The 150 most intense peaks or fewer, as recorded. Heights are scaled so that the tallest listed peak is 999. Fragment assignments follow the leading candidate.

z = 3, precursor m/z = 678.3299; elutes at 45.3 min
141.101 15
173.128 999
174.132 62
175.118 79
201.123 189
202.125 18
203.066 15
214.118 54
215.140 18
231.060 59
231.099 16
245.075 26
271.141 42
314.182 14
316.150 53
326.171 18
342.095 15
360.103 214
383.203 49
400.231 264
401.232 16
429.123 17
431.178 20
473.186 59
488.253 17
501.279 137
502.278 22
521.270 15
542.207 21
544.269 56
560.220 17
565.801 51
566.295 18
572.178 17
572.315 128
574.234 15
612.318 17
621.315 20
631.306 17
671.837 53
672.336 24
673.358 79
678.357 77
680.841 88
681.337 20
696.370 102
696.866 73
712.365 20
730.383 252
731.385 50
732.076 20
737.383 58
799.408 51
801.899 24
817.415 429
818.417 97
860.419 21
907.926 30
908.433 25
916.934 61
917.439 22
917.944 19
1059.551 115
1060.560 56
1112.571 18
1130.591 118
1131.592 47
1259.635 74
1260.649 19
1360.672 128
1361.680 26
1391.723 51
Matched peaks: 175.118 (y(1)), 400.231 (y(3)), 501.279 (y(4)), 572.315 (y(5)), 673.358 (y(6)), 730.383 (y(7)), 817.415 (y(8)), 1059.551 (y(9)), 1130.591 (y(10)), 565.801 (y(10)^2+), 1259.635 (y(11)), 1360.672 (y(12)), 680.841 (y(12)^2+), 737.383 (y(13)^2+), 801.899 (y(14)^2+), 916.934 (y(16)^2+), 201.123 (b(2)), 316.150 (b(3)), 431.178 (b(4)), 560.220 (b(5)), 383.203 (y(3)-17), 712.365 (y(7)-18), 799.408 (y(8)-18), 521.270 (y(9)-18^2+), 1112.571 (y(10)-18), 621.315 (y(11)-18^2+), 671.837 (y(12)-18^2+), 907.926 (y(16)-18^2+), 542.207 (b(5)-18), 173.128 (a(2)), 203.066 (internal-DD-28), 215.140 (internal-IT), 231.060 (internal-DD), 231.099 (internal-TE), 245.075 (internal-DE), 314.182 (internal-AK(gg)), 342.095 (internal-DDE-18), 360.103 (internal-DDE), 473.186 (internal-IDDE), 544.269 (internal-TEAK(gg)), 174.132 (a(2) 13C), 202.125 (b(2) 13C), 401.232 (y(3) 13C), 502.278 (y(4) 13C), 672.336 (y(12)-18^2+ 13C), 681.337 (y(12)^2+ 13C), 731.385 (y(7) 13C), 818.417 (y(8) 13C), 908.433 (y(16)-18^2+ 13C), 917.439 (y(16)^2+ 13C), 917.944 (y(16)^2+ 13C2), 1060.560 (y(9) 13C), 1131.592 (y(10) 13C), 1260.649 (y(11) 13C), 1361.680 (y(12) 13C)
Assignment: SIDDEITEAK(gg)SGTATPQR - 0.99
Mods: a diglycine remnant of ubiquitin on K10; Calculated mass: 2031.9709 Da; Share of listed intensity explained: 89%

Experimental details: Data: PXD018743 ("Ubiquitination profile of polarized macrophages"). Species: Mus musculus. Recorded for this sample: material: macrophages; treatment: vehicle (PBS); extract: K-ε-GG ubiquitin remnant peptide enrichment. Digestion of the proteins employed trypsin. The measurements used Q Exactive as the mass spectrometer and HCD for fragmentation.